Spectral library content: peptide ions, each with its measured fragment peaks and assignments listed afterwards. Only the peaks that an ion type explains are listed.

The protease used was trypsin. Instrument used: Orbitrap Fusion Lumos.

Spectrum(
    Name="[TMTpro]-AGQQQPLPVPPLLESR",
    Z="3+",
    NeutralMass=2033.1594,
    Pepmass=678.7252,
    mz_array=np.array([183.149,211.144,257.124,262.150,305.214,308.196,357.712,376.252,406.237,433.273,533.335,561.332,689.391,714.414,789.451,794.437,811.466,817.449,1007.587,1217.725]),
    intensity_array=np.array([11,5,6,10,8,6,9,35,37,25,7,63,32,12,8,13,42,48,100,30]),
    label=["int(PL-CO)","int(PL)","int(QQ)","y(2)","cleaved tag","int(PLP)","y(6)^2","b(1)","y(7)^2","b(2)","a(3)","b(3)","b(4)","y(6)","a(5)","y(7)-NH3","y(7)","b(5)","y(9)","y(11)"]
)
Estimated probability: 99%

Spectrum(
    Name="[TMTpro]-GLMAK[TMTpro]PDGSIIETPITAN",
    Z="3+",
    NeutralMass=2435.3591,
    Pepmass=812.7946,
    mz_array=np.array([183.149,204.098,211.144,294.181,305.215,312.192,357.141,475.321,515.282,555.354,606.361,661.393,677.399,724.415,733.419,780.953,789.962,846.502,911.027,952.545,961.549,1109.702]),
    intensity_array=np.array([11,9,9,21,15,14,8,12,19,84,16,27,14,21,61,19,100,38,53,32,24,9]),
    label=["int(PI-CO)","y(2)","int(PI)","int(TPI-H2O)","cleaved tag","int(TPI)","int(PDGS)","b(2)","y(5)","b(5)^2","b(3)","b(7)^2","b(4)","b(9)-H2O^2","b(9)^2","b(10)-H2O^2","b(10)^2","b(11)^2","b(12)^2","b(13)-H2O^2","b(13)^2","b(5)"]
)
Estimated probability: 99%

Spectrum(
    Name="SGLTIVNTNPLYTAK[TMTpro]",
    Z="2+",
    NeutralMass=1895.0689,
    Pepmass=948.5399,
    mz_array=np.array([215.138,258.145,305.214,341.181,359.192,451.318,454.265,472.275,522.356,553.332,623.404,786.466,978.592,996.604,1110.652,1325.742]),
    intensity_array=np.array([11,10,14,80,40,72,47,15,37,14,73,57,7,100,18,12]),
    label=["int(LT)","b(3)","cleaved tag","b(4)-H2O","b(4)","y(1)","b(5)-H2O","b(5)","y(2)","b(6)-H2O","y(3)","y(4)","y(6)-H2O","y(6)","y(7)","y(9)"]
)
Estimated probability: 99%

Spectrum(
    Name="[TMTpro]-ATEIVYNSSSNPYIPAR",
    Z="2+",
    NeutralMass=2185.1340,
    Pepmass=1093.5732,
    mz_array=np.array([175.118,305.214,326.181,343.208,348.255,376.251,456.291,477.299,606.340,691.428,716.407,719.423,818.491,917.483,981.551,1004.511,1085.066,1205.587,1368.653,1369.656,1467.723,1470.732,1471.734,1810.882]),
    intensity_array=np.array([16,19,21,88,22,80,14,30,100,16,41,90,77,14,21,15,43,26,50,77,34,15,18,13]),
    label=["y(1)","cleaved tag","y(3)-NH3","y(3)","a(1)","b(1)","y(4)","b(2)","b(3)","a(4)","y(6)","b(4)","b(5)","y(8)","b(6)","y(9)","precursor-NH3^2","y(11)","y(12)","y(12) M+1","y(13)","b(11)","b(11) M+1","y(16)"]
)
Estimated probability: 99%